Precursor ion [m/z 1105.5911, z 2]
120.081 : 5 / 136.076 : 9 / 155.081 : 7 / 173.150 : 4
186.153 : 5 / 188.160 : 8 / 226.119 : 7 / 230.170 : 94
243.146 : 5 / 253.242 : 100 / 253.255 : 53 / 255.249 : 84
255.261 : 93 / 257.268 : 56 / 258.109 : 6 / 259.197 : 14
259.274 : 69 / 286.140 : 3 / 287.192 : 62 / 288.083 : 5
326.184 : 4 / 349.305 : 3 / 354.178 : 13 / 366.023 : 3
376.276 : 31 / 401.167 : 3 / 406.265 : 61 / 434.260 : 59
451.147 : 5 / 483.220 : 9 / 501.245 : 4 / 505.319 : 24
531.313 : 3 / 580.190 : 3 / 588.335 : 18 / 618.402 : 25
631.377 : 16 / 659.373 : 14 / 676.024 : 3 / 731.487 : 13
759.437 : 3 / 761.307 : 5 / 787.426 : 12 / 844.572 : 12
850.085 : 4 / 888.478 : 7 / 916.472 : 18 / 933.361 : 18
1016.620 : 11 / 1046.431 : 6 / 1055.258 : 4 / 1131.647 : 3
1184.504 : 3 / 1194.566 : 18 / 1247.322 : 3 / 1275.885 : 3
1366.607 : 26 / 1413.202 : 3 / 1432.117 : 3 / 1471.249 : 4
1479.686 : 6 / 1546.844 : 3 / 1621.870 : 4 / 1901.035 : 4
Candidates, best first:
- [TMT6plex]-GFPGAQEYDGDLLLEK[TMT6plex], probability 0.99
Matched intensity: 51%
Protein: glutamate dehydrogenase [NAD(P)(+)] (MGAL_10B037537, A0A8B6DR79)
Protein positions: 344-359
Organism: Mytilus galloprovincialis
Residues the ladder does not order: G10-D11
Ion assignments:
immonium F	120.081
immonium Y	136.076
int PGA	226.119
intact tag	230.170
a1+	259.197
int GDL	286.140
b1+	287.192
int DGD	288.083
int PGAQ	354.178
y1+	376.276
int DGDL	401.167
a2+	406.265
b2+	434.260
int YDGD	451.147
int PGAQE	483.220
y2+	505.319
b3+	531.313
b4+	588.335
y3+	618.402
a5+	631.377
b5+	659.373
y4+	731.487
a6+	759.437
b6+	787.426
y5+	844.572
a7+	888.478
b7+	916.472
y7+	1016.620
y8+	1131.647
b9+	1194.566
b11+	1366.607
b12+	1479.686

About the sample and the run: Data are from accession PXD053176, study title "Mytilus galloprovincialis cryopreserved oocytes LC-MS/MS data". Species: Mytilus galloprovincialis. Protein extraction, acetone precipitation, TCEP reduction, iodoacetamide alkylation, trypsin digestion, TMT10plex labelling, multiplexing and pre-fractionation into 8 fractions; LC-ESI-MS/MS on an LTQ Orbitrap Elite. Sample details: material: oocytes; multiplexed conditions: seawater control, DMSO 1.5 M, ethylene glycol 1.5 M, each cryoprotectant with flash freezing or monitored slow freezing; fraction: 4. Proteins were proteolysed with trypsin. The instrument used was LTQ Orbitrap Elite.